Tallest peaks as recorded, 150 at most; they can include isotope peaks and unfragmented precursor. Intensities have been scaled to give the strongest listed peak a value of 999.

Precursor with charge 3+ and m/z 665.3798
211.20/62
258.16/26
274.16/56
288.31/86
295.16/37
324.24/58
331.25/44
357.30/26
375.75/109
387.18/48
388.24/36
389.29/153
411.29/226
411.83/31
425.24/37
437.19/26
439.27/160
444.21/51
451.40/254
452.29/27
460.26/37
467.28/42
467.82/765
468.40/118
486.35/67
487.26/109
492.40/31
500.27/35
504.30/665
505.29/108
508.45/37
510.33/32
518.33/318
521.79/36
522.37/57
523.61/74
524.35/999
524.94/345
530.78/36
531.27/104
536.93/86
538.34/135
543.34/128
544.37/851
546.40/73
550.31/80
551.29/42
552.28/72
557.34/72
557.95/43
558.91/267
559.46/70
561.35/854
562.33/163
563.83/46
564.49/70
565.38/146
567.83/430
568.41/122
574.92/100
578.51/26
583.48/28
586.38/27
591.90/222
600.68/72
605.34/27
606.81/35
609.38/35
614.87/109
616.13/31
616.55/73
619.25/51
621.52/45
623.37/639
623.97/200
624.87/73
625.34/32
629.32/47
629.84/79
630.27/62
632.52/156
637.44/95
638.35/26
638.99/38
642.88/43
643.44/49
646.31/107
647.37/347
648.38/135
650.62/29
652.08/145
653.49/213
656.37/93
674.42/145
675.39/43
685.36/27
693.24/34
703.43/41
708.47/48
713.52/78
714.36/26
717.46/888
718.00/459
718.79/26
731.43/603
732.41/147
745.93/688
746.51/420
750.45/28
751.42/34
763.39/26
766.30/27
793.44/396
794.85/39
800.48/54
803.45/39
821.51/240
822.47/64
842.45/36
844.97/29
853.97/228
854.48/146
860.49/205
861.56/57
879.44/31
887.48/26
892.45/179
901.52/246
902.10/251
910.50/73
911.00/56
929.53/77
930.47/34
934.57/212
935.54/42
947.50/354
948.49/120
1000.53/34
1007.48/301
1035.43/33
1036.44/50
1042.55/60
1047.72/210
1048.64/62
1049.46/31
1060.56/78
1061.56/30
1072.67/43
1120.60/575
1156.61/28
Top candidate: (tmtpro)-AVAFGALLSEGIGDTIR - secure
PTMs: a TMTpro tag on the N-terminus
Chemical formula: C83[13C]7H149N21[15N]2O27
Theoretical neutral mass: 1993.1169 Da
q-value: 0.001
From protein: 4-hydroxy-3-methylbut-2-en-1-yl diphosphate synthase (flavodoxin) (ispG, A0A291QKR2)
Residues: 235-251
Taxon: Streptomyces formicae
Specificity: one end was not made by the enzyme
Fragment annotation: 288.31 is y2, 389.29 is y3, 487.26 is y4-17, 504.30 is y4, 505.29 is y4 isotope, 518.33 is a3, 524.35 is b8^2+, 531.27 is y10^2+, 543.34 is y5-18, 546.40 is b3, 558.91 is b9-18^2+, 561.35 is y5, 562.33 is y5 isotope, 567.83 is b9^2+, 632.52 is b10^2+, 656.37 is y6-18, 674.42 is y6, 717.46 is b12^2+, 731.43 is y7, 732.41 is y7 isotope, 745.93 is b13^2+, 750.45 is b5, 821.51 is b6, 822.47 is b6 isotope, 853.97 is b15^2+, 860.49 is y8, 861.56 is y8 isotope, 901.52 is b16-18^2+, 934.57 is b7, 935.54 is b7 isotope, 947.50 is y9, 948.49 is y9 isotope, 1047.72 is b8, 1048.64 is b8 isotope, 1060.56 is y10, 1061.56 is y10 isotope

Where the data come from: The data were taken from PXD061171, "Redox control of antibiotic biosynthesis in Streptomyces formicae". Species of origin: Streptomyces formicae. Recorded for this sample: material: whole-cell biomass; medium: SFM agar; time: 5 days growth. The digest was prepared with trypsin. The mass spectrometer used was Orbitrap Eclipse, with CID as the fragmentation method. Low-resolution MS/MS; allow 0.5 m/z on fragment masses.